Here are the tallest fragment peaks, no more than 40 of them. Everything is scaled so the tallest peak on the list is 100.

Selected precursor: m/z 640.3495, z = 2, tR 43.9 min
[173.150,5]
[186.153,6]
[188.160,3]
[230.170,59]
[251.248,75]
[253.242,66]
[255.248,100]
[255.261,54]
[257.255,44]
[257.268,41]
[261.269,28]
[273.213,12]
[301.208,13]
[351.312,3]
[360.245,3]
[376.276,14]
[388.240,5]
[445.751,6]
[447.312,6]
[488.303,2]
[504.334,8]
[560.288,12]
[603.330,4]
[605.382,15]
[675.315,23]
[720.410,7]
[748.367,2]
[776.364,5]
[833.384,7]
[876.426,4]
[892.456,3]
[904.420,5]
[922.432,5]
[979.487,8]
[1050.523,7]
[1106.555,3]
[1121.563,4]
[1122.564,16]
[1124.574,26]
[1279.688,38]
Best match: [TMT6plex]-ASGDDTGAK[TMT6plex] [almost certain]
PTMs: a TMT 6/10/11-plex tag on the N-terminus and a TMT 6/10/11-plex tag on K9 | Molecular formula: C47[13C]8H92N12[15N]2O20 | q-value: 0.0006 | Source protein: Small ribosomal subunit protein eS1 (RPS3A, A0A3Q2DBU0) | Location: 243-251 | Order taken from the database: G3-D4
Fragment annotation: 230.170 [tag ion], 273.213 [a1], 301.208 [b1], 360.245 [a2], 376.276 [y1], 388.240 [b2], 447.312 [y2], 504.334 [y3], 560.288 [b4], 605.382 [y4], 675.315 [b5], 720.410 [y5], 748.367 [a6], 776.364 [b6], 833.384 [b7], 876.426 [a8], 892.456 [y7], 904.420 [b8], 979.487 [y8], 1279.688 [prec]

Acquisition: organism=Cyprinodon variegatus. Sample conditions: run type: fraction series; material: liver; sex: male; TMT mix: 5 ethinyl estradiol 100 ng/L pools and 5 solvent control (DMSO) pools; time: 7 days exposure. Protease used: trypsin. For these measurements the instrument was LTQ Orbitrap Elite.